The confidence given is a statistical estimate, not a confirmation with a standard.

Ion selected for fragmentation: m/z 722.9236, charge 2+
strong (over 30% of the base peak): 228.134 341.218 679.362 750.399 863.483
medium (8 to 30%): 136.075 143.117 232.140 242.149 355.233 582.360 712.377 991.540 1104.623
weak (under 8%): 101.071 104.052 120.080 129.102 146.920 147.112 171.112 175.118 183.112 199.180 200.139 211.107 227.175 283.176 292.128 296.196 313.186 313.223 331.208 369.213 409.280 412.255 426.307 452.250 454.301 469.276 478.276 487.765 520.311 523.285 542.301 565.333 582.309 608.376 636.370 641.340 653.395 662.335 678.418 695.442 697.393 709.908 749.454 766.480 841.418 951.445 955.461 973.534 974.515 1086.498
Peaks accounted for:
y1	175.118
y2	232.140
y3	331.208
y6	582.309
y7	679.362
y8	750.399
y9	863.483
y10	991.540
y11	1104.623
b2	228.134
b3	341.218
b4	454.301
b5	582.360
b6	695.442
b7	766.480
y7-NH3	662.335
y10-NH3	974.515
y10-NH3 2+	487.765
b2-NH3	211.107
b5-NH3	565.333
b6-NH3	678.418
b7-NH3	749.454
a2	200.139
a3	313.223
a4	426.307
int(IL-CO)	199.180
int(IL)	227.175
int(LQ)	242.149
int(QLA)	313.186
int(ILQ)	355.233
int(NILQ)	469.276
Imm-Q	101.071
Leading candidate: LNILQLAPGGHVGR, almost certain, 99%
Modified residues: none; Elemental formula: C64H109N21O17; Monoisotopic mass: 1443.8310 Da; Error: +1.1 ppm; Share of listed intensity explained: 78%; Bonds covered: 10 of 13; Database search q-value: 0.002; Order not shown by the fragments: L1-N2, G9-H11

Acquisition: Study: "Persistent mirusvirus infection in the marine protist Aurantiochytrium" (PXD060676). Cell pellets lysed in NP-40/deoxycholate buffer, benzonase-treated, SDS/DTT denatured, alkylated, bead-based (SP3-like) cleanup, trypsin/Lys-C digestion, SPE desalting; nanoLC C18 on Orbitrap Fusion Lumos, DDA or DIA with three gas-phase m/z range injections. The sample: organism: Aurantiochytrium limacinum; strain: ATCC MYA-1381. Digestion was done with trypsin. Measured on Orbitrap Fusion Lumos (HCD).